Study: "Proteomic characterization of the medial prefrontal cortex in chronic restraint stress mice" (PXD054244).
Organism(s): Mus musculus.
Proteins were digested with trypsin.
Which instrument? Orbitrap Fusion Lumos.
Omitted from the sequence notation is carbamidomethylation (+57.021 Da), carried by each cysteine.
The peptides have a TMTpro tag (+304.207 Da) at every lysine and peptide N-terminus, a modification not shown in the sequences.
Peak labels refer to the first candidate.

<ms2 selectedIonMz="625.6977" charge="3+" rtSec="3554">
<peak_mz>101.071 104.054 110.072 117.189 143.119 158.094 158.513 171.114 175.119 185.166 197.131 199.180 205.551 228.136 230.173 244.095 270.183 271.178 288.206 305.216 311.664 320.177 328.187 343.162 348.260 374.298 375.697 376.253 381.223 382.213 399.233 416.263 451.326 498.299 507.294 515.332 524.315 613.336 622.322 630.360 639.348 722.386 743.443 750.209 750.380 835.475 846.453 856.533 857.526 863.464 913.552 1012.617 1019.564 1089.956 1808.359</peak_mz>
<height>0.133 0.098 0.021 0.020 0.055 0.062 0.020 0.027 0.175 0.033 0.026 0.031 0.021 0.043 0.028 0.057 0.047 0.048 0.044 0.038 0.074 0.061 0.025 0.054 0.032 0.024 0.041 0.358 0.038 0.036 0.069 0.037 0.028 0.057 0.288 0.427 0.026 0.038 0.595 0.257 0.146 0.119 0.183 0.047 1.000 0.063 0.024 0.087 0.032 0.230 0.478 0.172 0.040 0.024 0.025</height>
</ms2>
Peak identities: {"175.119": "y1 +R", "288.206": "y2 +L", "416.263": "y3 +Q", "515.332": "y4 +V", "630.360": "y5 +D", "743.443": "y6 +L", "856.533": "y7 +L", "913.552": "y8 +G", "1012.617": "y9 +V", "376.253": "b1 +A", "507.294": "b2 +M", "622.322": "b3 +D", "750.380": "b4 +Q", "863.464": "b5 +L", "1019.564": "b7 +VG", "158.094": "y1-NH3", "271.178": "y2-NH3", "399.233": "y3-NH3", "498.299": "y4-NH3", "613.336": "y5-NH3", "348.260": "a1", "722.386": "a4", "835.475": "a5", "143.119": "int. GL-CO", "171.114": "int. GL", "228.136": "int. VQ", "244.095": "int. DQ", "270.183": "int. LVG", "328.187": "int. LDV", "343.162": "int. DVQ", "101.071": "Q immonium", "104.054": "M immonium", "305.216": "intact tag"}
Match: AMDQLVGLLDVQLR - 0.99
Mods: only the fixed ones
Calculated mass: 1874.0620 Da
Error: +4.9 ppm
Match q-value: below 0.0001
Neutral mass: 1874.071 Da
Stretches of unproven order: none